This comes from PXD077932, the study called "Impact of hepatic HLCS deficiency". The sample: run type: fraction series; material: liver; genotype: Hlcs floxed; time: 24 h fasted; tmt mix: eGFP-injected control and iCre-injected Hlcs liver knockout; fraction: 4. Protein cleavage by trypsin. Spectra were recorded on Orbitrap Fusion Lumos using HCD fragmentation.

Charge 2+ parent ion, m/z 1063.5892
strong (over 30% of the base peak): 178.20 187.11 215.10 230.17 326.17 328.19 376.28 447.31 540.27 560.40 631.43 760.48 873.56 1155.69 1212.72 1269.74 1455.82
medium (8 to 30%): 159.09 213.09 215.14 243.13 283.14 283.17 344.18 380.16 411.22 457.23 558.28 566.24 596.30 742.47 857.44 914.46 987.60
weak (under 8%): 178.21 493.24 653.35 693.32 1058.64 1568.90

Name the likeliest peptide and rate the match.
DVLETLWGGPANLEAIAK(tmt)
Est. probability: 0.99

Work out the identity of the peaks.
376.28 (y1), 447.31 (y2), 560.40 (y3), 631.43 (y4), 760.48 (y5), 873.56 (y6), 987.60 (y7), 1058.64 (y8), 1155.69 (y9), 1212.72 (y10), 1269.74 (y11), 1455.82 (y12), 1568.90 (y13), 215.10 (b2), 328.19 (b3), 457.23 (b4), 558.28 (b5), 857.44 (b7), 914.46 (b8), 742.47 (y5-H2O), 540.27 (b5-H2O), 653.35 (b6-H2O), 187.11 (a2), 215.14 (internal TL), 243.13 (internal LE), 283.14 (internal PAN), 326.17 (internal LET-H2O), 344.18 (internal LET), 596.30 (internal PANLEA), 159.09 (immonium W), 230.17 (whole tag)

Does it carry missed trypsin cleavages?
Zero missed sites.